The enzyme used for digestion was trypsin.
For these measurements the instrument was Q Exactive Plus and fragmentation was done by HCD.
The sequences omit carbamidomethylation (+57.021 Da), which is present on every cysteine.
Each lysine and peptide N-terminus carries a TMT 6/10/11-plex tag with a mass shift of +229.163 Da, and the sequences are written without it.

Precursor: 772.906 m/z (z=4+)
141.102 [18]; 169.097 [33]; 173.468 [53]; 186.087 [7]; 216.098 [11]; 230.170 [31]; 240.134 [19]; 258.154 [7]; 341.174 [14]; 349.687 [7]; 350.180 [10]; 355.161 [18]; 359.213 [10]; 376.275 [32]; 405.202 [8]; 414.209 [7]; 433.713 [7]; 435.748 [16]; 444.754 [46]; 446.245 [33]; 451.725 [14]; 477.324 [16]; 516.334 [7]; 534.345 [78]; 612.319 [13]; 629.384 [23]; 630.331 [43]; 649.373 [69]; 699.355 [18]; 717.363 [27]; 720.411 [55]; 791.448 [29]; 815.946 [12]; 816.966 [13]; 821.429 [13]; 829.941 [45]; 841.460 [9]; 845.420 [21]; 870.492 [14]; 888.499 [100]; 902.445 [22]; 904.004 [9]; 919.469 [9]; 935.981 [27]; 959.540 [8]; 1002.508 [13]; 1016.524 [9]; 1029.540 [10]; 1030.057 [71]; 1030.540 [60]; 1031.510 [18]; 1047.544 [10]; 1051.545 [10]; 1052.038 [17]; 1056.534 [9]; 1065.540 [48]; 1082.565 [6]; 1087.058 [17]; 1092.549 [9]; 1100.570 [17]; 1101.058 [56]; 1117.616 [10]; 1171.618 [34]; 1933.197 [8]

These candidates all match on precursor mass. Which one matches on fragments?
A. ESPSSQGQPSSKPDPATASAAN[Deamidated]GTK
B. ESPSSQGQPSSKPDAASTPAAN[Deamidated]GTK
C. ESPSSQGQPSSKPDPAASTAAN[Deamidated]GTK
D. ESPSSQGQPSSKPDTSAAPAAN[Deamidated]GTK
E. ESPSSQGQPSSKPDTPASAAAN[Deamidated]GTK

Choice D, ESPSSQGQPSSKPDTSAAPAAN[Deamidated]GTK. Matched b and y ions per candidate: 15 for A, 18 for B, 15 for C, 21 for D and 16 for E.

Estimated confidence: 99%
Marked peaks:
888.50 → y7
534.35 → y3
1030.06 → y17²⁺
649.37 → y4
1101.06 → b18²⁺
720.41 → y5
1065.54 → b17²⁺
444.75 → y7²⁺
829.94 → b12²⁺
630.33 → b4
446.25 → b2
169.10 → internal AP
376.28 → y1
230.17 → cleaved tag
791.45 → y6
935.98 → b14²⁺
717.36 → b5
629.38 → internal PSSK
902.45 → b7
845.42 → b6
240.13 → internal AAP
141.10 → internal AP-CO
699.36 → b5-H2O
355.16 → internal PAAN[Deamidated]
1100.57 → y10-NH3
435.75 → y7-H2O²⁺
477.32 → y2
870.49 → y7-H2O
821.43 → b12-NH3²⁺
612.32 → b4-H2O
216.10 → internal SQ
359.21 → b1
1117.62 → y10
1092.55 → b18-NH3²⁺
1056.53 → b17-H2O²⁺
841.46 → internal PSSKPD
959.54 → y8
516.33 → y3-H2O
186.09 → internal QG